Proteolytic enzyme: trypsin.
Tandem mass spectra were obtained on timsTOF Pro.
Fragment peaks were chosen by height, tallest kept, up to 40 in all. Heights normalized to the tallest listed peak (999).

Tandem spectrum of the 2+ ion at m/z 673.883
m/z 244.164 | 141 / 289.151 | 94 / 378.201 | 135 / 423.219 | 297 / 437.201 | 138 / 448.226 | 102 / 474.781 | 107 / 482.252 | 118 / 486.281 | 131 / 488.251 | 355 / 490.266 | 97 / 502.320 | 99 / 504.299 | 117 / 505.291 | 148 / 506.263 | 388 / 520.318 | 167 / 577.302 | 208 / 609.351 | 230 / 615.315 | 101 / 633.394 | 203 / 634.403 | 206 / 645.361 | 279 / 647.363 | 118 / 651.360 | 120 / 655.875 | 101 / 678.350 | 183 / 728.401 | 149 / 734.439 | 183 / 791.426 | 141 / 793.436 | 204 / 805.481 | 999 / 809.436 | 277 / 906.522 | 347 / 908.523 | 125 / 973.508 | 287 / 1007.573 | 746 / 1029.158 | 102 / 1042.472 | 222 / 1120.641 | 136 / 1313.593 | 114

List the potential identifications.
EPITTATLYLPK (99%)

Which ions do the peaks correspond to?
805.481 -> y7, 1007.573 -> y9, 906.522 -> y8, 423.219 -> b4-18, 809.436 -> b8-18, 609.351 -> y11^2, 633.394 -> y5, 734.439 -> y6, 520.318 -> y4, 244.164 -> y2, 1120.641 -> y10, 378.201 -> int(TLY), 504.299 -> y9^2

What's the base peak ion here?
The peak at m/z 805.481 is the ion y7, which here means the last 7 residues (ATLYLPK), charge 1+.

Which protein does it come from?
Starch-binding associating with outer membrane (SAMN05444388_103165, A0A1M5KPU8), residues 171 to 182.

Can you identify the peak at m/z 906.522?
m/z 906.522 is y8: the last 8 residues (TATLYLPK), charge 1+.